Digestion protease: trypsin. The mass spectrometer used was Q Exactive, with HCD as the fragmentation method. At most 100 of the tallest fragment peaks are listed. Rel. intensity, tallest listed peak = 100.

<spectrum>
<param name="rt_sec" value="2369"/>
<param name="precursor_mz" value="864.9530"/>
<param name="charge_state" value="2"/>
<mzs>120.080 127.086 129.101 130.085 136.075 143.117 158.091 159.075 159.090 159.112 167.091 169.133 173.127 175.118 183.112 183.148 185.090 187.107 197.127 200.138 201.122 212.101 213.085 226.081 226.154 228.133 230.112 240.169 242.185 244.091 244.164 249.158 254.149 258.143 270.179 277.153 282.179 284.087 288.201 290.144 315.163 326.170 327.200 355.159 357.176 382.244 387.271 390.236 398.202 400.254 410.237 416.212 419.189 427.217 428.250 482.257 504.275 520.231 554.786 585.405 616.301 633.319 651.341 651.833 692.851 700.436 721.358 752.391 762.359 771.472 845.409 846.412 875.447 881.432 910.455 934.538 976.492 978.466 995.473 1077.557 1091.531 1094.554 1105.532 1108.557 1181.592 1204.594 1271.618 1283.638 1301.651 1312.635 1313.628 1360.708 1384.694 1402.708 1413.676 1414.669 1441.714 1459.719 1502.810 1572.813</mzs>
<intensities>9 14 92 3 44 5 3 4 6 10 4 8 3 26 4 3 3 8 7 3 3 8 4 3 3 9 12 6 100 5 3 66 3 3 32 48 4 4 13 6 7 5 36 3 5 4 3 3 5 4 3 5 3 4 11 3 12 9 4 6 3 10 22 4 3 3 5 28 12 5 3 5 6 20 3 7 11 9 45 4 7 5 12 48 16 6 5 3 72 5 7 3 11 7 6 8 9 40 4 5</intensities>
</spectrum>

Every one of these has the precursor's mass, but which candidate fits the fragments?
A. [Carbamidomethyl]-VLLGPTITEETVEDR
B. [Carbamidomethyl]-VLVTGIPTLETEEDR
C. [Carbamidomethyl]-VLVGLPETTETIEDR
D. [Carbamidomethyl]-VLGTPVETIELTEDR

Best fit: D

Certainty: 85%
Fragment matches: 242.185 a(2); 129.101 a(1); 1301.651 y(11); 1459.719 y(13); 327.200 b(3); 270.179 b(2); 175.118 y(1); 651.341 y(11)++; 1105.532 y(9); 762.359 y(6); 1384.694 y(12)-H2O; 976.492 y(8); 428.250 b(4); 633.319 y(5); 1441.714 y(13)-H2O; 520.231 y(4); 169.133 int. PV-CO; 197.127 int. PV; 1402.708 y(12); 875.447 y(7); 1204.594 y(10); 290.144 y(2); 721.358 y(13)-H2O++; 326.170 int. PVE; 1572.813 y(14); 400.254 a(4); 427.217 int. TPVE; 159.075 int. GT; 692.851 y(12)-H2O++; 419.189 y(3); 616.301 y(5)-NH3; 1283.638 y(11)-H2O; 410.237 b(4)-H2O; 158.091 y(1)-NH3